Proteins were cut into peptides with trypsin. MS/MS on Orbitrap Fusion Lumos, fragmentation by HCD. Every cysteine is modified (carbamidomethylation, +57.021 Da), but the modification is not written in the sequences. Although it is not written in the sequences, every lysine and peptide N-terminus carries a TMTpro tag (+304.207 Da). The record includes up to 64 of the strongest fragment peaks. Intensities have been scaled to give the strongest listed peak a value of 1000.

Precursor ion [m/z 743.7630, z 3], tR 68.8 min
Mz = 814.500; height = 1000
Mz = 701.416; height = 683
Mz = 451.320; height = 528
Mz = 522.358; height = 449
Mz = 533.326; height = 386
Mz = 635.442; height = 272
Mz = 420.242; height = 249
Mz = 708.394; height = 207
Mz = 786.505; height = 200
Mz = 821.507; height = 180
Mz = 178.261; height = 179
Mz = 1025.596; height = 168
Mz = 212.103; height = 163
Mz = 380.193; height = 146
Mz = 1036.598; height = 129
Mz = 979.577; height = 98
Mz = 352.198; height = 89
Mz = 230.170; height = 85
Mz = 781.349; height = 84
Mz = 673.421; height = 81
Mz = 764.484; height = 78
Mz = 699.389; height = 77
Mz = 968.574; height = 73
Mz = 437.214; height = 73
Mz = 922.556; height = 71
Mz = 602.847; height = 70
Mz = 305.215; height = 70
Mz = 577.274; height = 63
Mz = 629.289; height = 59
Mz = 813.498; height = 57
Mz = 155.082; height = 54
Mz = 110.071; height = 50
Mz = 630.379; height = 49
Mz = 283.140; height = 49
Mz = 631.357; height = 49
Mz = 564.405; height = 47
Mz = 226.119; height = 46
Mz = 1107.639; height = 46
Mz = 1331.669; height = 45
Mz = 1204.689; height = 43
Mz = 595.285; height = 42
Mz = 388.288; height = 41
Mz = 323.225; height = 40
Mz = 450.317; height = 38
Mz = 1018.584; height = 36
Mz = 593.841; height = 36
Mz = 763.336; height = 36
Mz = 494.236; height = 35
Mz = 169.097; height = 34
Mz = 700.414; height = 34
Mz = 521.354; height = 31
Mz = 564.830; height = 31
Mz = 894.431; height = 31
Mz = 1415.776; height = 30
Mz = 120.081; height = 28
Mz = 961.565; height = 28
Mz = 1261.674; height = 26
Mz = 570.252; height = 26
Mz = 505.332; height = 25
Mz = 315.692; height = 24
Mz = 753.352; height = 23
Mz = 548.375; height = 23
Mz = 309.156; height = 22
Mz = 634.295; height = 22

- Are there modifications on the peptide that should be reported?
  No, none.

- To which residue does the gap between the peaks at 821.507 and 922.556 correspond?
  The gap amounts to 101.049; the matching residue is threonine (T) at residue mass 101.048.

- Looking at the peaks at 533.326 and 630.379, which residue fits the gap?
  gap=97.053; residue=proline (P); residue mass=97.053

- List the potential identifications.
  DLPALPGGPAGGTGELAK
Reliability: very high

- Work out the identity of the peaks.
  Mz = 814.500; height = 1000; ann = b5
Mz = 701.416; height = 683; ann = b4
Mz = 451.320; height = 528; ann = y1
Mz = 522.358; height = 449; ann = y2
Mz = 533.326; height = 386; ann = b2
Mz = 635.442; height = 272; ann = y3
Mz = 420.242; height = 249; ann = b1
Mz = 708.394; height = 207; ann = y13²⁺
Mz = 786.505; height = 200; ann = a5
Mz = 821.507; height = 180; ann = y5
Mz = 178.261; height = 179; ann = n/a
Mz = 1025.596; height = 168; ann = b8
Mz = 212.103; height = 163; ann = int. PGG
Mz = 380.193; height = 146; ann = int. PGGPA
Mz = 1036.598; height = 129; ann = y8
Mz = 979.577; height = 98; ann = y7
Mz = 352.198; height = 89; ann = n/a
Mz = 230.170; height = 85; ann = n/a
Mz = 781.349; height = 84; ann = n/a
Mz = 673.421; height = 81; ann = a4
Mz = 764.484; height = 78; ann = y4
Mz = 699.389; height = 77; ann = y13-H2O²⁺
Mz = 968.574; height = 73; ann = b7
Mz = 437.214; height = 73; ann = int. PGGPAG
Mz = 922.556; height = 71; ann = y6
Mz = 602.847; height = 70; ann = y10²⁺
Mz = 305.215; height = 70; ann = tag ion
Mz = 577.274; height = 63; ann = n/a
Mz = 629.289; height = 59; ann = n/a
Mz = 813.498; height = 57; ann = n/a
Mz = 155.082; height = 54; ann = int. PG
Mz = 110.071; height = 50; ann = n/a
Mz = 630.379; height = 49; ann = b3
Mz = 283.140; height = 49; ann = int. GGPA
Mz = 631.357; height = 49; ann = y11²⁺
Mz = 564.405; height = 47; ann = n/a
Mz = 226.119; height = 46; ann = int. GPA
Mz = 1107.639; height = 46; ann = y9
Mz = 1331.669; height = 45; ann = n/a
Mz = 1204.689; height = 43; ann = y10
Mz = 595.285; height = 42; ann = n/a
Mz = 388.288; height = 41; ann = n/a
Mz = 323.225; height = 40; ann = n/a
Mz = 450.317; height = 38; ann = n/a
Mz = 1018.584; height = 36; ann = y8-H2O
Mz = 593.841; height = 36; ann = y10-H2O²⁺
Mz = 763.336; height = 36; ann = n/a
Mz = 494.236; height = 35; ann = n/a
Mz = 169.097; height = 34; ann = int. PA
Mz = 700.414; height = 34; ann = n/a
Mz = 521.354; height = 31; ann = n/a
Mz = 564.830; height = 31; ann = n/a
Mz = 894.431; height = 31; ann = n/a
Mz = 1415.776; height = 30; ann = y13
Mz = 120.081; height = 28; ann = n/a
Mz = 961.565; height = 28; ann = y7-H2O
Mz = 1261.674; height = 26; ann = n/a
Mz = 570.252; height = 26; ann = n/a
Mz = 505.332; height = 25; ann = a2
Mz = 315.692; height = 24; ann = n/a
Mz = 753.352; height = 23; ann = n/a
Mz = 548.375; height = 23; ann = n/a
Mz = 309.156; height = 22; ann = int. PGGP
Mz = 634.295; height = 22; ann = n/a

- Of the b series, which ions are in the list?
  b1, b2, b3, b4, b5, b7 and b8.

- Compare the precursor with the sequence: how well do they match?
  The computed m/z is 743.7627; the error is therefore +0.4 ppm.

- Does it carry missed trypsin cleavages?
  Missed sites: 0.